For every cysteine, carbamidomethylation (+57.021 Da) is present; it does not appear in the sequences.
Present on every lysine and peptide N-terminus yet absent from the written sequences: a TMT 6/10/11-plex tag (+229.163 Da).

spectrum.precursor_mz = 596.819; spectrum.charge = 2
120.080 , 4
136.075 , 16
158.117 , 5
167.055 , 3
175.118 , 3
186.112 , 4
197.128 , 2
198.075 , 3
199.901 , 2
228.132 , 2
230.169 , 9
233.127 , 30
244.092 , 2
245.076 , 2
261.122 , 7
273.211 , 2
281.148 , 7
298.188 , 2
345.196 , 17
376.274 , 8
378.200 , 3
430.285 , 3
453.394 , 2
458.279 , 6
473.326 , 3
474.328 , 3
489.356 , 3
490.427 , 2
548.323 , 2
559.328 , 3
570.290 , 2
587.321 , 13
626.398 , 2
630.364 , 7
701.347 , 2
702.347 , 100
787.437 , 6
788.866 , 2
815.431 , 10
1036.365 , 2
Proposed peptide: DIEDIPYV
Probability correct: 99%
PTMs: only the fixed ones
Molecular formula: C52[13C]4H86N9[15N]O18
Backbone bonds with an ion: 6 of 7
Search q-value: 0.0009
Order not shown by the fragments: Y7-V8
Fragment ions: 136.075 [imm(Y)], 230.169 [intact tag], 233.127 [internal PY-CO], 245.076 [internal ED], 261.122 [internal PY], 281.148 [y2], 345.196 [b1], 378.200 [y3], 430.285 [a2], 458.279 [b2], 559.328 [a3], 587.321 [b3], 702.347 [b4], 787.437 [a5], 815.431 [b5]

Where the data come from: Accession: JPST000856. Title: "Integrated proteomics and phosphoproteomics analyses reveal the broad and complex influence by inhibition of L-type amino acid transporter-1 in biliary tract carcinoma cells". Sampled organism(s): Homo sapiens. The sample: strain: KKU-213; material: biliary tract cancer cells; extract: whole proteome. Cleaved with trypsin. Source instrument: Q Exactive.